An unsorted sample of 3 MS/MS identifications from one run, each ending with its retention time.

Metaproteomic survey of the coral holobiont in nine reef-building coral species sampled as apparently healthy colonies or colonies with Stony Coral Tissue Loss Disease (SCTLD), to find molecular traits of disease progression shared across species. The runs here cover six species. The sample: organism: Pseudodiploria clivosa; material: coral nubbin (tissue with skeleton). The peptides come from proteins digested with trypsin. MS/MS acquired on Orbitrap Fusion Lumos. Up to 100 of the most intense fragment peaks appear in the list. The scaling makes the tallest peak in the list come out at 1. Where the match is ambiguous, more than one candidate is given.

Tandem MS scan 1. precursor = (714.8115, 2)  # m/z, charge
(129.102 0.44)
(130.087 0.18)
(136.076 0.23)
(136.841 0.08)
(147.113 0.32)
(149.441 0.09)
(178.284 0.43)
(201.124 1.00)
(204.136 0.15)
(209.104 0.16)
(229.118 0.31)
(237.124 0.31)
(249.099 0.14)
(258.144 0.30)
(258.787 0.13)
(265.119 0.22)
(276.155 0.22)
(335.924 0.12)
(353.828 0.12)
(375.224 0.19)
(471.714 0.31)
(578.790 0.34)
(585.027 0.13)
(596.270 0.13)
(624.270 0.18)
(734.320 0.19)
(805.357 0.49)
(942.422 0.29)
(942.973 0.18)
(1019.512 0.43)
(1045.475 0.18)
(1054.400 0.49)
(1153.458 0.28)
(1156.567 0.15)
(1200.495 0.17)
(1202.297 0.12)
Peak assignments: y1 +K at 147.113, y2 +E at 276.155, y3 +V at 375.224, y6 +N(deam)ED at 734.320, y7 +A at 805.357, y8 +H at 942.422, y8++ at 471.714, y10 +EE at 1200.495, b2 +N(deam)I at 229.118, b5 +EEH at 624.270, b9 at 1054.400, b10 +V at 1153.458, y1-H2O at 129.102, y1-NH3 at 130.087, y2-H2O at 258.144, a2 at 201.124, a5 at 596.270, internal HA at 209.104
Best match: N(deam)IEEHAN(deam)EDVEK, probability 98%
Retention time: 24.2 min

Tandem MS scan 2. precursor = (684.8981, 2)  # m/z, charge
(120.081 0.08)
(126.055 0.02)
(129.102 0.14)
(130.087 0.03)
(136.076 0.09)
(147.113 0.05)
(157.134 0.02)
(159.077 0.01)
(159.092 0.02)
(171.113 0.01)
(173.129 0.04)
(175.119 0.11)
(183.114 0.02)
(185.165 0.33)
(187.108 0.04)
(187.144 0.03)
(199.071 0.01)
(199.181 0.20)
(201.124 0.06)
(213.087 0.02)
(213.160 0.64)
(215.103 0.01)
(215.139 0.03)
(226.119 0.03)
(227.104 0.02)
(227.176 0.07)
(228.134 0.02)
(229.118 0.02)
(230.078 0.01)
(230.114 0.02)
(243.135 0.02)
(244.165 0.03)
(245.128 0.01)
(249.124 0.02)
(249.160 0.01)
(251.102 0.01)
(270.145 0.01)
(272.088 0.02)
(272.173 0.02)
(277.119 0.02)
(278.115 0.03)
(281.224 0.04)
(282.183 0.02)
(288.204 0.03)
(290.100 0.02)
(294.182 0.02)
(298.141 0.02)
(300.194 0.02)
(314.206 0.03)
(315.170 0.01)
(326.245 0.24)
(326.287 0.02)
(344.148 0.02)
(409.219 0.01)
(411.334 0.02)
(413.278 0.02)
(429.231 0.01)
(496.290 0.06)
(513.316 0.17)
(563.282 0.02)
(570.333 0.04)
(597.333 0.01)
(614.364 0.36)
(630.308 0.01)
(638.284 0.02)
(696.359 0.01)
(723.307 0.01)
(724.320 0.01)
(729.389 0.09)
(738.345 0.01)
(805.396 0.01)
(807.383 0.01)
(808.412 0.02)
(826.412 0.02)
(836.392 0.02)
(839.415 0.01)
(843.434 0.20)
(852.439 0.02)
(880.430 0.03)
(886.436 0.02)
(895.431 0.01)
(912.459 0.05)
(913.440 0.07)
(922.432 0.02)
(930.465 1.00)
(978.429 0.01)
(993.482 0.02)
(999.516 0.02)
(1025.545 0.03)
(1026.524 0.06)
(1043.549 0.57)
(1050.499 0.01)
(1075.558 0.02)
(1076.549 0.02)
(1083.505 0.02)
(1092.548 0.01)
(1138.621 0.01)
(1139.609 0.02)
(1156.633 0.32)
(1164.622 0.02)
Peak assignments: y1 +R at 175.119, y2 +L at 288.204, y4 +PQ at 513.316, y5 +T at 614.364, y6 +N(deam) at 729.389, y7 +N at 843.434, y8 +S at 930.465, y9 +I at 1043.549, y10 +I at 1156.633, b2 +LV at 213.160, b3 +I at 326.245, y4-NH3 at 496.290, y5-NH3 at 597.333, y7-NH3 at 826.412, y8-H2O at 912.459, y8-NH3 at 913.440, y9-H2O at 1025.545, y9-NH3 at 1026.524, y10-H2O at 1138.621, y10-NH3 at 1139.609, a2 at 185.165, internal IS-CO at 173.129, internal IS-H2O at 183.114, internal II-CO at 199.181, internal IS at 201.124, internal PQ at 226.119, internal II at 227.176, internal NN(deam) at 230.078, internal IIS at 314.206, internal ISN at 315.170, internal VIIS at 413.278
Best match: LVIISNN(deam)TPQLR, probability 99%
Retention time: 43.6 min

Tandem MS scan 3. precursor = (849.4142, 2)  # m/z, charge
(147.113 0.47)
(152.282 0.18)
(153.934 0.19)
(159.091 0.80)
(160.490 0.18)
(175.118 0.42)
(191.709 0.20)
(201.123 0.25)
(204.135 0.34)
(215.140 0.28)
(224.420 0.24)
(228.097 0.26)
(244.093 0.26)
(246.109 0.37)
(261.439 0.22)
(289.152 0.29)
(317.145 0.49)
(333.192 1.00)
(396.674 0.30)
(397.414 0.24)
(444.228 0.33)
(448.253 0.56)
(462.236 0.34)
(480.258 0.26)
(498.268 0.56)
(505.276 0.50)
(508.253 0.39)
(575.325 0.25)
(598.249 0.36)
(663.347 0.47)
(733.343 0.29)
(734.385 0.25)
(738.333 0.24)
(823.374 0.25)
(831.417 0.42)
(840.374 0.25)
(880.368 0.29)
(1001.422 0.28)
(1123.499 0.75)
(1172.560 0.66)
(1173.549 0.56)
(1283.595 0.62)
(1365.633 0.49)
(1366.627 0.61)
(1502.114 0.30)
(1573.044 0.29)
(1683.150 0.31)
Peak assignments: y1 +K at 147.113, y2 +W at 333.192, y3 +E at 462.236, y4 +I at 575.325, y10 at 1172.560, b2 +LT at 215.140, b7 at 738.333, b11 at 1123.499, b13 +IE at 1365.633, y3-H2O at 444.228, y13-H2O++ at 733.343, b5-H2O at 508.253, b8-NH3++ at 396.674, internal PN(deam)AAQD at 598.249, immonium W at 159.091, b13 iso1 at 1366.627
Best match: LTSSHPN(deam)AAQDIEWK, probability 90%
Retention time: 33.1 min